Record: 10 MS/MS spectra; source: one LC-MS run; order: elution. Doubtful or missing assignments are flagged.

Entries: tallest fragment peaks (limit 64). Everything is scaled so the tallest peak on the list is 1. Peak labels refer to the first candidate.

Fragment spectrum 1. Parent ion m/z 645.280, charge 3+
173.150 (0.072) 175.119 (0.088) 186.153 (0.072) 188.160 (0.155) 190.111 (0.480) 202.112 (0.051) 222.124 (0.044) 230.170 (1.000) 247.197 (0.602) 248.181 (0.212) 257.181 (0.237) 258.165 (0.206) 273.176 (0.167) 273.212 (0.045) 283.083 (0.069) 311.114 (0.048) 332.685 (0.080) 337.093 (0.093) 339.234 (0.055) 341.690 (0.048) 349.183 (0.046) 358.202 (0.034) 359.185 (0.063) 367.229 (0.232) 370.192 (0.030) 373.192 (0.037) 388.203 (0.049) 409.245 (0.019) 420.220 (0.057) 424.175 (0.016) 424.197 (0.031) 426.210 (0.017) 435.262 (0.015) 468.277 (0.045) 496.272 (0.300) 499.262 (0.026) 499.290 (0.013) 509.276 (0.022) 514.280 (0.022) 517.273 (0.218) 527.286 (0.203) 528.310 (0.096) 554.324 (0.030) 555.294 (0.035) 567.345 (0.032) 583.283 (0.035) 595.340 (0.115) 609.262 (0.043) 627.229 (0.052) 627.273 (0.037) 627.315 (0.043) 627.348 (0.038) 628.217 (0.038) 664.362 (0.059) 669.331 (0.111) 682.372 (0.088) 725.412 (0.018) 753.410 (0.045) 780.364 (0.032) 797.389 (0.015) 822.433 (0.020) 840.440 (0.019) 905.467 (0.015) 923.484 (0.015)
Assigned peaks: {"y1 +R": 175.119, "y3 +SS": 349.183, "y4 +A": 420.220, "y5 +P": 517.273, "b1 +[+229.1629]-H": 367.229, "b2 +E": 496.272, "b3 +V": 595.340, "b4 +S": 682.372, "b4^2": 341.690, "b5 +A": 753.410, "b6 +S": 840.440, "y5-18": 499.262, "b4-18": 664.362, "b4-18^2": 332.685, "b6-18": 822.433, "b7-18": 923.484, "a1": 339.234, "a2": 468.277, "a3": 567.345, "a5": 725.412, "whole tag": 230.170}
Possible peptides:
1. [+229.1629]-HEVSASTQS[+79.9663]T[+79.9663]PASSR, probability 0.50
2. [+229.1629]-HEVSAST[+79.9663]QST[+79.9663]PASSR, probability 0.30
3. [+229.1629]-HEVSAST[+79.9663]QS[+79.9663]TPASSR, probability 0.10
Localization is not certain.
From protein: Spectrin beta chain, non-erythrocytic 1 (SPTBN1, Q01082)

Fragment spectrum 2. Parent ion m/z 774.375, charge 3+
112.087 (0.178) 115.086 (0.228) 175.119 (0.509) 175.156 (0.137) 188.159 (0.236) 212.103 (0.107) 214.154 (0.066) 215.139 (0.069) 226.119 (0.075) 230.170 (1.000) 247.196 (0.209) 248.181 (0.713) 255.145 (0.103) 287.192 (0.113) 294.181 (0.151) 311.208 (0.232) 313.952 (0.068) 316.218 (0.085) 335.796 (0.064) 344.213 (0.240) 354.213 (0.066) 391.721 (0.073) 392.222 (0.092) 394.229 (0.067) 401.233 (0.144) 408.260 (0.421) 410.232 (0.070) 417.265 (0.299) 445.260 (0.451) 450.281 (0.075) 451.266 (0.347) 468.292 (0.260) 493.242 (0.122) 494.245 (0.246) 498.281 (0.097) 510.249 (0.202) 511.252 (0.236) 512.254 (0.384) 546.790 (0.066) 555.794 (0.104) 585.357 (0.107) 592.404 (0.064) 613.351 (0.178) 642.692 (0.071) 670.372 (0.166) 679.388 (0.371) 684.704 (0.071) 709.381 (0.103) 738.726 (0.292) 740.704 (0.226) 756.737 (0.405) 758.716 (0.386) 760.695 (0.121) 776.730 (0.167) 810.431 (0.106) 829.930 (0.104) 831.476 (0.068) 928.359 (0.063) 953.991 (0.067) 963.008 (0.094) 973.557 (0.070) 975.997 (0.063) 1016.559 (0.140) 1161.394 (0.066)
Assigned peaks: {"y1 +R": 175.119, "y4 +PPV": 468.292, "y6 +PN": 679.388, "b1 +[+229.1629]-G": 287.192, "b2 +G": 344.213, "b3 +T": 445.260, "b5 +PA": 613.351, "b6 +G": 670.372, "y3-17": 354.213, "y4-18": 450.281, "y4-17": 451.266, "y9-17": 1016.559, "b8-98": 810.431, "a2": 316.218, "a3": 417.265, "a5": 585.357, "internal PAG": 226.119, "internal PPV": 294.181, "imm R-17": 112.087, "whole tag": 230.170}
Possible peptides:
1. [+229.1629]-GGTPAGS[+79.9663]ARGS[+79.9663]PTRPNPPVR, probability 0.70
2. [+229.1629]-GGTPAGSARGS[+79.9663]PT[+79.9663]RPNPPVR, probability 0.15
3. [+229.1629]-GGTPAGS[+79.9663]ARGSPT[+79.9663]RPNPPVR, probability 0.05
Localization is not certain.
From protein: Dihydropyrimidinase-related protein 3 (DPYSL3, Q14195)

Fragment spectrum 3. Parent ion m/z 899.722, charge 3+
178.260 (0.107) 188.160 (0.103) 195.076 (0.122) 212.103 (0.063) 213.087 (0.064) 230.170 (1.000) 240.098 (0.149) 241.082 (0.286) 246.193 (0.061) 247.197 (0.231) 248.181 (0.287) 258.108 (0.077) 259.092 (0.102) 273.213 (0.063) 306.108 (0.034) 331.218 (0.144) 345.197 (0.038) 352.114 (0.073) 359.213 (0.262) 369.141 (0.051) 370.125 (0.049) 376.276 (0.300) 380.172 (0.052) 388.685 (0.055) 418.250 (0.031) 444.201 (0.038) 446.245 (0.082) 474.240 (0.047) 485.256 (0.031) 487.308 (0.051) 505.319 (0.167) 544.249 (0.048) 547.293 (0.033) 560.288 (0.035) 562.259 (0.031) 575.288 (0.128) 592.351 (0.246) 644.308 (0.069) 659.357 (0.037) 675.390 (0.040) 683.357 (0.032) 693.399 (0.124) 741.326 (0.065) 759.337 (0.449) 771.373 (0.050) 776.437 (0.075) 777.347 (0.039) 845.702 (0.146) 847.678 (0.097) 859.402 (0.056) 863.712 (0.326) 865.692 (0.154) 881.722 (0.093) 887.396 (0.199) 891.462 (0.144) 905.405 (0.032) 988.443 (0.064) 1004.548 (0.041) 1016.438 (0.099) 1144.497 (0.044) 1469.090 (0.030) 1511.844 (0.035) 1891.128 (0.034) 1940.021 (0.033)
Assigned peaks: {"y1 +K[+229.1629]": 376.276, "y2 +E": 505.319, "y3 +S": 592.351, "y4 +T": 693.399, "b1 +[+229.1629]-E": 359.213, "b2 +S": 446.245, "b3 +E": 575.288, "y2-18": 487.308, "y4-18": 675.390, "y5-64": 776.437, "y6-64": 891.462, "y7-64": 1004.548, "b4-98": 644.308, "b5-98": 759.337, "b6-98": 887.396, "b7-98": 1016.438, "b8-98": 1144.497, "a1": 331.218, "a2": 418.250, "a3": 547.293, "whole tag": 230.170}
Possible peptides:
1. [+229.1629]-ESES[+79.9663]DQEQEEEIDM[+15.9949]TSEK[+229.1629], probability 0.90
From protein: Ankyrin-2 (ANK2, Q01484)

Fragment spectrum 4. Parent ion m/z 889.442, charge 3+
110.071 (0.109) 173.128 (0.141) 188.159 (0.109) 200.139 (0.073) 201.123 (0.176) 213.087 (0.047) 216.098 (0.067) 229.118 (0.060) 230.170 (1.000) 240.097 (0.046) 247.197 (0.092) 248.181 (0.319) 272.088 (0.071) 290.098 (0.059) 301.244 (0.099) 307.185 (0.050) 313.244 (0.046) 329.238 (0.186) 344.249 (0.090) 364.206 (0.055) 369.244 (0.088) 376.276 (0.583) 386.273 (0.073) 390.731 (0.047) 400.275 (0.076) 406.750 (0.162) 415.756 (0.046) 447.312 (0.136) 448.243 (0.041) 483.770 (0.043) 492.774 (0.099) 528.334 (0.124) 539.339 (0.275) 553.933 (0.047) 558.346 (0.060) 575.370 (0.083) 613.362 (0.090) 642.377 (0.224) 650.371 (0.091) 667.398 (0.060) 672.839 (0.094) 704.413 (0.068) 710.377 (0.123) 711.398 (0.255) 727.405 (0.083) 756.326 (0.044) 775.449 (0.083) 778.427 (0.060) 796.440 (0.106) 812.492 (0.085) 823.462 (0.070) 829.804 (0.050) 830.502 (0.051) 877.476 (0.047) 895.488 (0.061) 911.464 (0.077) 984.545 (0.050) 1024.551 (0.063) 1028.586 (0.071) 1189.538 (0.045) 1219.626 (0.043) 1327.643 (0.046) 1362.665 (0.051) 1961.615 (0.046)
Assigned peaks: {"y1 +K[+229.1629]": 376.276, "y2 +Y": 539.339, "y3 +Q": 667.398, "y4 +E": 796.440, "y5 +D": 911.464, "y6 +L": 1024.551, "b1 +[+229.1629]-R": 386.273, "y3-17": 650.371, "y4-18": 778.427, "b4-98": 613.362, "b4-98^2": 307.185, "b5-98": 727.405, "b5-98^2": 364.206, "b8-98": 984.545, "b8-98^2": 492.774, "b12-98^2": 672.839, "internal SGA": 216.098, "internal SSD-18": 272.088, "internal SSD": 290.098, "whole tag": 230.170}
Possible peptides:
1. [+229.1629]-RTGS[+79.9663]NISGASSDISLDEQYK[+229.1629], probability 0.75
2. [+229.1629]-RT[+79.9663]GSNISGASSDISLDEQYK[+229.1629], probability 0.25
Localization is not certain.
From protein: Oxysterol-binding protein 1 (OSBP, P22059)

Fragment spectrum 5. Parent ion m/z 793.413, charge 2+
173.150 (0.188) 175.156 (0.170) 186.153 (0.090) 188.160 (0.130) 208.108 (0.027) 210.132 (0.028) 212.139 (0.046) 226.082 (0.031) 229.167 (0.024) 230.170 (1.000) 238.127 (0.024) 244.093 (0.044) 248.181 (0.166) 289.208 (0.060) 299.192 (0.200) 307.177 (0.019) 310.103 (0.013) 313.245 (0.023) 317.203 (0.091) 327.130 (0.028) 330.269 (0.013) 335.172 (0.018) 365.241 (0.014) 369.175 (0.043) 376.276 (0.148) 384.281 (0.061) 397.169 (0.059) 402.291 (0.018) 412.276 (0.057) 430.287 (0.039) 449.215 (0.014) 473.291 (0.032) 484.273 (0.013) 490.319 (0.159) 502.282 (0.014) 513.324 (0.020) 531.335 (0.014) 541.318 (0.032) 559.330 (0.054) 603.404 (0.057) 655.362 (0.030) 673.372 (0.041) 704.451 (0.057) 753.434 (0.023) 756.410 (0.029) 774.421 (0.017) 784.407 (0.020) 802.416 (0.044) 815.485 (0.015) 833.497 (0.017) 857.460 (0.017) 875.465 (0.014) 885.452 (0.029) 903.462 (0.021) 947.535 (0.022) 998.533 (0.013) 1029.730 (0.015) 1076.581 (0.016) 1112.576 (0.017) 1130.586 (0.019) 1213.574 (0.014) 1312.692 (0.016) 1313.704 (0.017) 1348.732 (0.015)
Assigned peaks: {"y1 +K[+229.1629]": 376.276, "y2 +N": 490.319, "y3 +L": 603.404, "y4 +T": 704.451, "y5 +E": 833.497, "y6 +N": 947.535, "y7 +E": 1076.581, "b1 +[+229.1629]-S[+79.9663]": 397.169, "y2-17": 473.291, "y5-18": 815.485, "b2-98": 412.276, "b3-98": 541.318, "b4-98": 655.362, "b6-98": 885.452, "b7-98": 998.533, "b8-98": 1112.576, "a1": 369.175, "parent-18^2": 784.407, "whole tag": 230.170}
Possible peptides:
1. [+229.1629]-S[+79.9663]LENETLNK[+229.1629], probability 0.98
From protein: Eukaryotic translation initiation factor 4B (EIF4B, P23588)

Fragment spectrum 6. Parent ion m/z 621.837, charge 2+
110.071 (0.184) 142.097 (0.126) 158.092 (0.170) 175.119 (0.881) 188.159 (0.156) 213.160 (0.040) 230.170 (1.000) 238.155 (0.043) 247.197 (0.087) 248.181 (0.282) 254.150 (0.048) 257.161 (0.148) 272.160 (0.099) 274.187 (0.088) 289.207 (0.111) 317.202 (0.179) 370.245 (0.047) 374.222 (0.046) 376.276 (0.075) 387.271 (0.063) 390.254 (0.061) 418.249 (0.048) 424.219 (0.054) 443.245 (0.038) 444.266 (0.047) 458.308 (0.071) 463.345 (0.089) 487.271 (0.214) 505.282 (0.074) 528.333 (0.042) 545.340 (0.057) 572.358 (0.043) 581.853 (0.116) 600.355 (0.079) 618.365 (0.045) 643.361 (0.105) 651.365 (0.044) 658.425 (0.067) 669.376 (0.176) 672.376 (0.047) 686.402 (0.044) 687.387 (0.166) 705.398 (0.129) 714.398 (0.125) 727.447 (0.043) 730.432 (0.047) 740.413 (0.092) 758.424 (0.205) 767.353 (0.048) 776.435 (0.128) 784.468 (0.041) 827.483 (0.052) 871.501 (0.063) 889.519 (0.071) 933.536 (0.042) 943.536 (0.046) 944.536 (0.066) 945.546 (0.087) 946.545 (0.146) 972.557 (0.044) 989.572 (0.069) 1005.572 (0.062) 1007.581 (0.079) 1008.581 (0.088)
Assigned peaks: {"y1 +R": 175.119, "y2 +V": 274.187, "y3 +L": 387.271, "y4 +A": 458.308, "y5 +S": 545.340, "y6 +L": 658.425, "b1 +[+229.1629]-S": 317.202, "b2 +T": 418.249, "y1-17": 158.092, "y2-17": 257.161, "y3-17": 370.245, "y7-98": 727.447, "b3-98": 487.271, "b4-98": 600.355, "b5-98": 687.387, "b5-18": 767.353, "b6-98": 758.424, "b7-98": 871.501, "a1": 289.207, "a2": 390.254, "internal LSA-18": 254.150, "internal LSA": 272.160, "whole tag": 230.170}
Possible peptides:
1. [+229.1629]-STS[+79.9663]LSALVR, probability 0.85
2. [+229.1629]-STSLS[+79.9663]ALVR, probability 0.10
Localization is not certain.
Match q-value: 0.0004
From protein: DENN domain-containing protein 4C (DENND4C, Q5VZ89)

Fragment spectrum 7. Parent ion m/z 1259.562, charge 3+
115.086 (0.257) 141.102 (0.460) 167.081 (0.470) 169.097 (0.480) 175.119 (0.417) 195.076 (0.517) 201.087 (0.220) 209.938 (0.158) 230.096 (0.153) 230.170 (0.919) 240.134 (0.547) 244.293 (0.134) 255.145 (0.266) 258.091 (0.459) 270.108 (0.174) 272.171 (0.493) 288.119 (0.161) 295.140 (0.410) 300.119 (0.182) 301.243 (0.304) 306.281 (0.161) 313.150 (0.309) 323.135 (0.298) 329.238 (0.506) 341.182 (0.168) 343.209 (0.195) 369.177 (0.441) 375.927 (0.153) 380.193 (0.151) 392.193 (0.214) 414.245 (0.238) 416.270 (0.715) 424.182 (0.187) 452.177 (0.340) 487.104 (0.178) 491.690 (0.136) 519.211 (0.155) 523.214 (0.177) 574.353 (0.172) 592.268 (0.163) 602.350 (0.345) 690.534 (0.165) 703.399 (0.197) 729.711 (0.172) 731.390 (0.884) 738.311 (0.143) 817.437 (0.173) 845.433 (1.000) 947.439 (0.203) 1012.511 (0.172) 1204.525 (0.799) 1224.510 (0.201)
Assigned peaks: {"y1 +R": 175.119, "y2 +P": 272.171, "y3 +A": 343.209, "y4 +A": 414.245, "y9": 947.439, "y11 +PC[+57.0215]": 1204.525, "b1 +[+229.1629]-V": 329.238, "b2 +S": 416.270, "b3 +W": 602.350, "b4 +E": 731.390, "b5 +N": 845.433, "y2-17": 255.145, "a1": 301.243, "a3": 574.353, "a4": 703.399, "a5": 817.437, "internal APA": 240.134, "internal AES-18": 270.108, "internal AES": 288.119, "internal PSQ-18": 295.140, "internal PSQ": 313.150, "internal EAPA": 369.177, "whole tag": 230.170}
Possible peptides:
1. [+229.1629]-VSWENPS[+79.9663]PQEAPAAESAEPSQAPC[+57.0215]SETSEAAPR, probability 0.85
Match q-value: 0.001
From protein: Pleckstrin homology domain-containing family O member 2 (PLEKHO2, Q8TD55)

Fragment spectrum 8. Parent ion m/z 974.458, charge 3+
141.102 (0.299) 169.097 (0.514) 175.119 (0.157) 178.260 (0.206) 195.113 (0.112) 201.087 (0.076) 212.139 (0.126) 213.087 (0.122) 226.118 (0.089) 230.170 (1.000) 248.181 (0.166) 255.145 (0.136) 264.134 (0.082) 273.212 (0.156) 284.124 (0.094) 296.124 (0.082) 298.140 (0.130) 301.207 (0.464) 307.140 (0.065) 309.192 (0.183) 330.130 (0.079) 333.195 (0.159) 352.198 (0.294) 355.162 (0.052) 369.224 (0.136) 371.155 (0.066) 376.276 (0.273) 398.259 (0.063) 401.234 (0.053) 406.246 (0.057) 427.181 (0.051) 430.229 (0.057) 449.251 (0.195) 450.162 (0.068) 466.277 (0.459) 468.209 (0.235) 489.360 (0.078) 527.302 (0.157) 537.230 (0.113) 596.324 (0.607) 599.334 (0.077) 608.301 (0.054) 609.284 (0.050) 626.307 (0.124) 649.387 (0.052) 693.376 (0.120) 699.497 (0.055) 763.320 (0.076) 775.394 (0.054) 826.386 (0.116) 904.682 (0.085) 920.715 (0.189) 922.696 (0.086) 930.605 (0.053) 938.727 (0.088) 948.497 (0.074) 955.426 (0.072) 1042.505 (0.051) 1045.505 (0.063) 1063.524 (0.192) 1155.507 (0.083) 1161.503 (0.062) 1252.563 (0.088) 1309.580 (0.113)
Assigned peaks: {"y1 +R": 175.119, "y3 +PP": 369.224, "y4 +P": 466.277, "y5 +C[+57.0215]": 626.307, "y7 +AE": 826.386, "y8 +E": 955.426, "y10 +AE": 1155.507, "y11 +P": 1252.563, "y12 +G": 1309.580, "b1 +[+229.1629]-A": 301.207, "b2 +P": 398.259, "b3 +E": 527.302, "b9": 1161.503, "y2-17": 255.145, "y3-17": 352.198, "y4-17": 449.251, "y5-17": 609.284, "b4-98": 596.324, "b5-98": 693.376, "b8-98": 948.497, "b9-98": 1063.524, "a1": 273.212, "internal PA-28": 141.102, "internal PA": 169.097, "internal PP": 195.113, "internal AE": 201.087, "internal DP": 213.087, "internal AGP": 226.118, "internal ADP": 284.124, "internal PAE": 298.140, "internal AEE": 330.130, "internal ADPA": 355.162, "internal PSAD": 371.155, "internal PAEE": 427.181, "internal PPSAD": 468.209, "whole tag": 230.170}
Possible peptides:
1. [+229.1629]-APES[+79.9663]PPSADPALVAGPAEEAEC[+57.0215]PPPR, probability 0.95
From protein: DNA-directed RNA polymerase II subunit GRINL1A, isoforms 4/5 (POLR2M, Q6EEV4)

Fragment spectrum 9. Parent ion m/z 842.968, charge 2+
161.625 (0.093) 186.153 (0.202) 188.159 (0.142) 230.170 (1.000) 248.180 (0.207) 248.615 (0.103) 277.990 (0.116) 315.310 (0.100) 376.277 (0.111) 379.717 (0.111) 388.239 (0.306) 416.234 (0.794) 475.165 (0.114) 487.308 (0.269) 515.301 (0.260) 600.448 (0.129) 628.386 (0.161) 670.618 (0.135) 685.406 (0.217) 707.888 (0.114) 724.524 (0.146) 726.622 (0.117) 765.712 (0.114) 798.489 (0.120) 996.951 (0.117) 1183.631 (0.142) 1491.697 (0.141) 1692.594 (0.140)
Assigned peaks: {"y1 +K[+229.1629]": 376.277, "b2 +[+229.1629]-GE": 416.234, "b3 +V": 515.301, "b4 +L": 628.386, "b5 +G": 685.406, "b6 +L": 798.489, "a2": 388.239, "a3": 487.308, "whole tag": 230.170}
Possible peptides:
1. [+229.1629]-GEVLGLSS[+79.9663]SLGK[+229.1629], probability 0.40
2. [+229.1629]-GEVLGLS[+79.9663]SSLGK[+229.1629], probability 0.30
3. [+229.1629]-GEVLGLSSS[+79.9663]LGK[+229.1629], probability 0.30
Localization is not certain.
From protein: BLOC-3 complex member HPS4 (HPS4, Q9NQG7)

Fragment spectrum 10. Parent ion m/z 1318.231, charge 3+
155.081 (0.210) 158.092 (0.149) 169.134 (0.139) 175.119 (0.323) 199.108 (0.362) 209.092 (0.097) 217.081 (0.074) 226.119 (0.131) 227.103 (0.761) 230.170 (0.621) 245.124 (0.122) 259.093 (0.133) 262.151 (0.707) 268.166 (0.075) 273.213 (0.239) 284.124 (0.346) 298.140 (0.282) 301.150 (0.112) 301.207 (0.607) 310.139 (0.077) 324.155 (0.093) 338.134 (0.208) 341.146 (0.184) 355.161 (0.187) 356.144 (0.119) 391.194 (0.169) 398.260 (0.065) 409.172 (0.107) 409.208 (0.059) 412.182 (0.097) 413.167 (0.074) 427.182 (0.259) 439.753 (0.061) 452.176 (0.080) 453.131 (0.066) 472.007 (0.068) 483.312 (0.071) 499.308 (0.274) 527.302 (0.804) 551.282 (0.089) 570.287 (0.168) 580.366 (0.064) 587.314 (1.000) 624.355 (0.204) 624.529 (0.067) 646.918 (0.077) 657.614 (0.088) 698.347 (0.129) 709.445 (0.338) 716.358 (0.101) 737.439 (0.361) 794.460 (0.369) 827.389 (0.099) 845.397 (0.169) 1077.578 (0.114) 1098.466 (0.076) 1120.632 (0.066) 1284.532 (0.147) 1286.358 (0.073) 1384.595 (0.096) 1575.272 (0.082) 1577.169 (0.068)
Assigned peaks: {"y1 +R": 175.119, "y2 +S": 262.151, "b3 +[+229.1629]-VEE": 587.314, "b4 +E": 716.358, "b5 +E": 845.397, "y1-17": 158.092, "y2-17": 245.124, "y5-17": 570.287, "b4-18": 698.347, "b5-18": 827.389}
Possible peptides:
1. [+229.1629]-VEEEERDPQS[+79.9663]PEFEIEEEEEMLS[+79.9663]SVIPDSR, probability 0.40
2. [+229.1629]-VEEEERDPQS[+79.9663]PEFEIEEEEEMLSS[+79.9663]VIPDSR, probability 0.15
Localization is not certain.

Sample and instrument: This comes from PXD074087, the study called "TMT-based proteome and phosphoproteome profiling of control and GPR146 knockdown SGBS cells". The sample was sourced from Homo sapiens. Conditions of this sample: strain: SGBS; material: preadipocyte cells; extract: TiO2-enriched phosphopeptides; multiplexed conditions: control and GPR146 knockdown, 3 replicates each. Proteins were proteolysed with trypsin. Instrument: Orbitrap Fusion Lumos (fragmentation by HCD).